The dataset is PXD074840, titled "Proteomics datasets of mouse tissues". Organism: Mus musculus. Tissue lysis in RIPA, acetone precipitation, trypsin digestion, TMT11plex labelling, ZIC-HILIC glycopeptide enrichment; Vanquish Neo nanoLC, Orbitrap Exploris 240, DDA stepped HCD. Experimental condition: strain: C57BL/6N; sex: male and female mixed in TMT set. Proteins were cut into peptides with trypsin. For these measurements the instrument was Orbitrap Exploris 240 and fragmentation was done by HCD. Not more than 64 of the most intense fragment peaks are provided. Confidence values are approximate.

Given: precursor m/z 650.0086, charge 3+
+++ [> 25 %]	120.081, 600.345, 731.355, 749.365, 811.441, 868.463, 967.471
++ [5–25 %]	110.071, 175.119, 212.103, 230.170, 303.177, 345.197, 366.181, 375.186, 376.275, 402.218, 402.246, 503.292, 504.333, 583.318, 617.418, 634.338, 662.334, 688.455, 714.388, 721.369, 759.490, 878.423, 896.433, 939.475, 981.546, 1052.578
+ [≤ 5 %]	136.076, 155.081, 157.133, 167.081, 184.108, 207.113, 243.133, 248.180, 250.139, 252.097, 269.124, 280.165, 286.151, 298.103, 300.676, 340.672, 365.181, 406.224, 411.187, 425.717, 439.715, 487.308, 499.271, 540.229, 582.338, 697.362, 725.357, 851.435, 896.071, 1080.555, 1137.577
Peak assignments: 120.08 (immonium F), 136.08 (immonium Y), 155.08 (GP internal), 175.12 (y1), 184.11 (PN-CO internal), 212.10 (PN internal), 230.17 (whole tag), 269.12 (GPN internal), 286.15 (y2-NH3), 300.68 (y5++), 303.18 (y2), 345.20 (b1), 402.22 (b2), 402.25 (y3), 406.22 (y7++), 499.27 (b3), 503.29 (y4), 582.34 (y5-H2O), 583.32 (y5-NH3), 600.35 (y5), 634.34 (a4), 662.33 (b4), 697.36 (y6-NH3), 714.39 (y6), 721.37 (a5), 731.36 (b5-H2O), 749.37 (b5), 811.44 (y7), 851.44 (y8-NH3), 868.46 (y8), 878.42 (b6-H2O), 896.43 (b6), 939.48 (a7), 967.47 (b7), 981.55 (y9), 1052.58 (y10), 1080.56 (b8), 1137.58 (b9)
Ranked matches:
- [TMT6plex]-N[Deamidated]GPYSFALGPNPTVQR, probability 0.99
Chemical formula: C85[13C]4H135N22[15N]O26 | Calculated monoisotopic mass: 1947.0053 Da | Mass error: -0.7 ppm | Explained intensity: 83% | Bond coverage: 15 of 15 | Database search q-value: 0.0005 | Source protein: Cadherin-16 (Cdh16, O88338) | Species: Mus musculus | Residues the ladder does not order: none